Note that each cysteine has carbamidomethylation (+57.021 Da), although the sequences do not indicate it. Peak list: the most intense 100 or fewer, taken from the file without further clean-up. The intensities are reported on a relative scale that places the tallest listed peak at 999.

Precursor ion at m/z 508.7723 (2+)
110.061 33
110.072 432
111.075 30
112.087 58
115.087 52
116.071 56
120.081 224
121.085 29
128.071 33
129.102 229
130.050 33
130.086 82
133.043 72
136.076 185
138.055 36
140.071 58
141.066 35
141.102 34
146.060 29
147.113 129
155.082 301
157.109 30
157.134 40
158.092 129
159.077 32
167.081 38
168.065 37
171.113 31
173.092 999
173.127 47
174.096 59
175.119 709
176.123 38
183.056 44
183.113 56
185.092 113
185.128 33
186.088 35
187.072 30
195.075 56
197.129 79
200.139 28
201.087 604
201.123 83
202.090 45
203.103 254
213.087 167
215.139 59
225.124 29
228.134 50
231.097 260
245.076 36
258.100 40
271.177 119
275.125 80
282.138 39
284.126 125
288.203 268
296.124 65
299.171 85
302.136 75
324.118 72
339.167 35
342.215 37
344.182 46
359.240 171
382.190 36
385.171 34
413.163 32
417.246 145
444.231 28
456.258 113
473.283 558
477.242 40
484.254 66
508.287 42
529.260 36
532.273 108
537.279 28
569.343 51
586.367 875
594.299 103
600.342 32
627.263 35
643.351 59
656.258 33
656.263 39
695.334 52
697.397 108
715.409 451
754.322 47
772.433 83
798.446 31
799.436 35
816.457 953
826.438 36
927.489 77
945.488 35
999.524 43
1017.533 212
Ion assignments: 112.087: immonium R-NH3; 157.109: y1-H2O+; 157.134: internal AL-CO; 158.092: y1-NH3+; 173.092: a2+; 174.096: a2+ iso1; 175.119: y1+; 176.123: y1+ iso1; 185.128: internal AL; 186.088: internal NA; 200.139: internal LN-CO; 201.087: b2+; 202.090: b2+ iso1; 203.103: internal ET-CO; 213.087: internal ET-H2O; 228.134: internal LN; 231.097: internal ET; 271.177: y2-NH3+; 284.126: b3-H2O+; 288.203: y2+; 299.171: internal LNA; 302.136: b3+; 342.215: y3-NH3+; 344.182: internal TEL; 359.240: y3+; 413.163: b4-H2O+; 456.258: y4-NH3+; 473.283: y4+; 569.343: y5-NH3+; 586.367: y5+; 697.397: y6-H2O+; 715.409: y6+; 798.446: y7-H2O+; 799.436: y7-NH3+; 816.457: y7+; 927.489: y8-H2O+
Leading candidate: AETELNALR [0.99]
Cleavages seen: 7 of 8; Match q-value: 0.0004; Precursor neutral mass: 1015.530 Da; Order not fixed by the main ion series: A1-E2

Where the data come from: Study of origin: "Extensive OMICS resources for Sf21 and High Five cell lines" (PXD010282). The study covers Spodoptera frugiperda and Trichoplusia ni. Proteins were cut into peptides with trypsin. Where isotope peaks gave a fragment's charge, it was converted to its singly charged m/z.